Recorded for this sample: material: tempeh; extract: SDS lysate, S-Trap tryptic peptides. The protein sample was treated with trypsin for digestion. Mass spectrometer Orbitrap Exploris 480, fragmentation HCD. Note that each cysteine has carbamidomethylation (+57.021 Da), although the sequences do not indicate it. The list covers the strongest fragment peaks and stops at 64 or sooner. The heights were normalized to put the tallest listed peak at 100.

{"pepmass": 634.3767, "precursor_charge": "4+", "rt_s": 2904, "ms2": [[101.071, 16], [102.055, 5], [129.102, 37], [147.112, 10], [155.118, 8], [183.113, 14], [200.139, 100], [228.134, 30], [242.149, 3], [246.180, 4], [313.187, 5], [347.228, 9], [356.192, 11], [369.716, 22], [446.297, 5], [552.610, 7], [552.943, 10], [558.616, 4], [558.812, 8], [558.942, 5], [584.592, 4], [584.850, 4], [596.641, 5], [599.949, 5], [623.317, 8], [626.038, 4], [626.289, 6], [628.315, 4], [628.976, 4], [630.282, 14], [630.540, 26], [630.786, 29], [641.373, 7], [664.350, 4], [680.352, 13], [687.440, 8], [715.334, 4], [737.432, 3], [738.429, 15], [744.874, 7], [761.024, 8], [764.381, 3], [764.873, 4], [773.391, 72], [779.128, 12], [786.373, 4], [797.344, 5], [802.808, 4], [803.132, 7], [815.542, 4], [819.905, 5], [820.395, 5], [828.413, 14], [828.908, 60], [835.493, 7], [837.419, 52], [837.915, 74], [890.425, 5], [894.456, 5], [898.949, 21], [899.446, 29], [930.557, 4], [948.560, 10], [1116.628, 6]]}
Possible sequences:
1. KAPAQQIKPAQLPSKPLPPAQAVR - 0.90
Modified residues: none
Elemental formula: C115H196N34O30
Calculated mass: 2533.4857 Da
Explained intensity: 24%
Cleavages seen: 7 of 23
Explained peaks:
101.071,Imm-Q
183.113,b2-NH3
200.139,b2
313.187,int(AQL)
369.716,y7^2
641.373,y6
737.432,b7
738.429,y7
779.128,y22^3
802.808,y23^3
835.493,y16^2
948.560,y9
Probable second peptide in the scan: NLQGENEGEDKGAIVTVK (3+, m/z 634.33): y1 147.112, b2 228.134, y2 246.180, y3 347.228, b3 356.192, y4 446.297, y7 687.440, y8 815.542, y11 1116.628